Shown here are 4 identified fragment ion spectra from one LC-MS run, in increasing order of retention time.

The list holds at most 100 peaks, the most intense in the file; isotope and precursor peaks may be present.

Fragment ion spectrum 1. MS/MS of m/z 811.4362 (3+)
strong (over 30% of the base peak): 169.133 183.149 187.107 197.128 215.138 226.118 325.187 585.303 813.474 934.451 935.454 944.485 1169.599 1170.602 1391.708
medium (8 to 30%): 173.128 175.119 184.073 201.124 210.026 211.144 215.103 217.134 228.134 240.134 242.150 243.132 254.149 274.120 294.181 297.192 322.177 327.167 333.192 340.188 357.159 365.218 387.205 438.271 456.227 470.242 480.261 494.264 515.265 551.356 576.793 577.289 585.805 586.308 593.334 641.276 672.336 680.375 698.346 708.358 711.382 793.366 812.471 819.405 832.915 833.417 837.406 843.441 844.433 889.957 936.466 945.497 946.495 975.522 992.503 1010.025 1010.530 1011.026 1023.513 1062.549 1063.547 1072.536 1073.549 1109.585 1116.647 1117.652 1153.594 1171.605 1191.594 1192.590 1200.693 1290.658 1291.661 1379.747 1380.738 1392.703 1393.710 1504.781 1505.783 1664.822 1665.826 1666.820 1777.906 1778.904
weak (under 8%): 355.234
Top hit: DVPVGAIIC[Carbamidomethyl]ITVEKPEDVEAFK with an M+3 precursor
Reliability: fairly confident
Elemental formula: C109H177N25O35S
Theoretical neutral mass: 2428.2560 Da
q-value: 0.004
Neutral mass: 2431.287 Da (M+3 peak)
Assignments: a2 (187.107) | b2 (215.103) | internal VGA (228.134) | internal GAI (242.150) | internal PVG (254.149) | y2 (294.181) | internal PVGA (325.187) | internal GAII (355.234) | y3 (365.218) | internal IIC[Carbamidomethyl] (387.205) | internal PVGAI (438.271) | y4 (494.264) | internal PVGAII (551.356) | y5 (593.334) | internal PEDVEA (641.276) | y6 (708.358) | y14++ (832.915) | y14++ M+1 (833.417) | y7 (837.406) | y8 (934.451) | y8 M+1 (935.454) | y18++ (1010.025) | y18++ M+1 (1010.530) | y18++ M+2 (1011.026) | y9 (1062.549) | y9 M+1 (1063.547) | y10 (1191.594) | y10 M+1 (1192.590) | y11 (1290.658) | y11 M+1 (1291.661) | y12 (1391.708) | y12 M+1 (1392.703) | y12 M+2 (1393.710) | y13 (1504.781) | y13 M+1 (1505.783) | y14 (1664.822) | y14 M+1 (1665.826) | y14 M+2 (1666.820) | y15 (1777.906) | y15 M+1 (1778.904)

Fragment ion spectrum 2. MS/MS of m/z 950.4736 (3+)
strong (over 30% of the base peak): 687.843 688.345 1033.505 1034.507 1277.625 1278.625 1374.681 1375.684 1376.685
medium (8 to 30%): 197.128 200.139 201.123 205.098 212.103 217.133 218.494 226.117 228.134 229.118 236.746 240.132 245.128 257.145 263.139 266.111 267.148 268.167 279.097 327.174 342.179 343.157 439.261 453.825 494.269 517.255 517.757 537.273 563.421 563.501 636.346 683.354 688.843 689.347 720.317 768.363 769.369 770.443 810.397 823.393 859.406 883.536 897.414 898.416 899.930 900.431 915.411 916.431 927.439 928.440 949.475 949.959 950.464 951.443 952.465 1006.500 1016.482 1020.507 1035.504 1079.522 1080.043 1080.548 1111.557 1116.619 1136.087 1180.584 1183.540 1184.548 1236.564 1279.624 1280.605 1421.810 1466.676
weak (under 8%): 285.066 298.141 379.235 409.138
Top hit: FFTGYLDAPVISYPPFPGNEANYLR with an M+1 precursor
Reliability: fairly confident
Elemental formula: C137H190N30O37
Theoretical neutral mass: 2847.3908 Da
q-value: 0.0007
Neutral mass: 2848.399 Da (M+1 peak)
Assignments: internal PV (197.128) | internal IS (201.123) | internal PF-CO (217.133) | internal LD (229.118) | internal PF (245.128) | a2 (267.148) | internal APV (268.167) | internal PPF (342.179) | y9++ (517.255) | y9++ M+1 (517.757) | y5 (636.346) | y12++ (687.843) | y12++ M+1 (688.345) | y12++ M+2 (688.843) | y12++ M+3 (689.347) | y13++ (769.369) | b8-H2O (897.414) | b8-H2O M+1 (898.416) | y9-NH3 (1016.482) | y9 (1033.505) | y9 M+1 (1034.507) | y9 M+2 (1035.504) | b10 (1111.557) | y10 (1180.584) | y11 (1277.625) | y11 M+1 (1278.625) | y11 M+2 (1279.624) | y12 (1374.681) | y12 M+1 (1375.684) | y12 M+2 (1376.685)

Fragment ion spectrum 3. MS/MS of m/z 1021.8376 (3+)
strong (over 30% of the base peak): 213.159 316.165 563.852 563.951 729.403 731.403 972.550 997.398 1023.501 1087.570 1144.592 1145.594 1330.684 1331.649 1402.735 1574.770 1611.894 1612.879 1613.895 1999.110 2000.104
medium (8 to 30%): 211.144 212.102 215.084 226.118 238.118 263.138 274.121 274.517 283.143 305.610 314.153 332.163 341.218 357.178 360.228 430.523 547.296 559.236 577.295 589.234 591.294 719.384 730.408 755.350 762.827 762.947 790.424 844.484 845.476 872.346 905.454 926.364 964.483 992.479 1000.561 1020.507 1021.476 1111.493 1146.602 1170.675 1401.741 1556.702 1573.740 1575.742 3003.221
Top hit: MTVFIDDINMPVINEWGDQITNEIVR with an M+1 precursor
Reliability: fairly confident
Elemental formula: C135H212N34O43S2
Theoretical neutral mass: 3061.4889 Da
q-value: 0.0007
Neutral mass: 3062.491 Da (M+1 peak)
Assignments: b2-H2O (215.084) | b3-H2O (314.153) | b3 (332.163) | internal INE (357.178) | internal VFI (360.228) | y6 (731.403) | y7 (844.484) | y8 (972.550) | y9 (1087.570) | y10 (1144.592) | y10 M+1 (1145.594) | y10 M+2 (1146.602) | y11 (1330.684) | y13 (1573.740)

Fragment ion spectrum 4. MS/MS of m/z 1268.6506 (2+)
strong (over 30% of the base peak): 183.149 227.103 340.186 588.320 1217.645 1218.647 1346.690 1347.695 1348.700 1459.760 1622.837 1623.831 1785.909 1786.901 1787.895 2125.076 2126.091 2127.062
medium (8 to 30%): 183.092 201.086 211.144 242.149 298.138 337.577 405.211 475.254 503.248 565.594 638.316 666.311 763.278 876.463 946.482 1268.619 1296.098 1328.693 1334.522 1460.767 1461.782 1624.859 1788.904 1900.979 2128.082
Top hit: AEPLPEIYYIEGTLQMVWINR with an M+1 precursor
Reliability: confident
Elemental formula: C118H179N27O33S
Theoretical neutral mass: 2534.2879 Da
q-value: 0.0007
Neutral mass: 2535.287 Da (M+1 peak)
Assignments: internal PL-CO (183.149) | b2 (201.086) | internal PL (211.144) | internal EP (227.103) | internal LQ (242.149) | b3 (298.138) | internal EPL (340.186) | internal PEIY (503.248) | y4 (588.320) | internal PEIYY (666.311) | y7 (946.482) | y10 (1217.645) | y10 M+1 (1218.647) | y11-H2O (1328.693) | y11 (1346.690) | y11 M+1 (1347.695) | y11 M+2 (1348.700) | y12 (1459.760) | y12 M+1 (1460.767) | y12 M+2 (1461.782) | y13 (1622.837) | y13 M+1 (1623.831) | y14 (1785.909) | y14 M+1 (1786.901) | y14 M+2 (1787.895) | y14 M+3 (1788.904) | y17 (2125.076) | y17 M+1 (2126.091)

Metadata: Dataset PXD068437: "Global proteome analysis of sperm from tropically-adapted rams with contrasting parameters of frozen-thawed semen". The sample comes from Ovis aries. Label-free shotgun proteomics of sperm from tropically adapted hair rams classified as high or low semen freezability based on the loss of post-thaw motility. Each ram contributed two pooled sperm samples, from odd- and even-numbered collection days, each run in technical duplicate. The aim was to find proteins linked to sperm cryotolerance. Sample conditions: strain: hair sheep. Digest: trypsin. Acquisition instrument: Q Exactive Plus.